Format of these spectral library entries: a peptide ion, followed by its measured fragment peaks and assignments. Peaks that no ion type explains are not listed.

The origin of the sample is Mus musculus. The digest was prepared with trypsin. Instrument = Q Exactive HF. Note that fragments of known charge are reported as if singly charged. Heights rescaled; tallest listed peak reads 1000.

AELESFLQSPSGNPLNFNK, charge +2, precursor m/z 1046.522
<pre>
MZ 1415.727 | intensity 414 | annotation y13
MZ 1302.642 | intensity 294 | annotation y12
MZ 1285.626 | intensity 216 | annotation y12-NH3
MZ 1174.586 | intensity 839 | annotation y11
MZ 1087.550 | intensity 1000 | annotation y10
MZ 732.402 | intensity 442 | annotation y6
MZ 677.312 | intensity 66 | annotation b6
MZ 522.262 | intensity 53 | annotation y4
MZ 472.254 | intensity 43 | annotation int. PLNF
MZ 408.223 | intensity 44 | annotation y3
MZ 314.170 | intensity 145 | annotation b3
MZ 261.155 | intensity 81 | annotation y2
MZ 201.087 | intensity 137 | annotation b2
</pre>
Confidence: firm, 99%